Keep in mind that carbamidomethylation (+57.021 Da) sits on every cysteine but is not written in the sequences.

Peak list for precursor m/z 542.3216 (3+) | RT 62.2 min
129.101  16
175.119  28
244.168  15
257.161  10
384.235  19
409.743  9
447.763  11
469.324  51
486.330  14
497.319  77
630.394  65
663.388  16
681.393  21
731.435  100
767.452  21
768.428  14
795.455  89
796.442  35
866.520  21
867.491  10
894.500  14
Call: RLNIPSNVTSGVIVR
Estimated confidence: 99%
Modifications: none
Precursor mass error: +0.6 ppm
Explained intensity: 85%
Bonds covered: 8 of 14
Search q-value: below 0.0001
Protein match: Serine protease (SP_2239, A0A0H2US63)
Taxon: Streptococcus pneumoniae
Ions assigned: {"y1": 175.12, "y4": 486.33, "y6": 630.39, "y7": 731.44, "b3": 384.24, "b4": 497.32, "b6": 681.39, "b7": 795.46, "b8": 894.50, "b8^2+": 447.76, "y2-NH3": 257.16, "b6-H2O": 663.39, "a4": 469.32, "a7": 767.45, "a8": 866.52}

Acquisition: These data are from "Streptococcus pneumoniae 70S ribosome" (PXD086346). Species sampled: Streptococcus pneumoniae TIGR4. Sample details: strain: TIGR4; material: purified 70S ribosome; genotype: wild type; extract: in-gel trypsin digest, three gel slices. The digestion used trypsin. For these measurements the instrument was Q Exactive HF.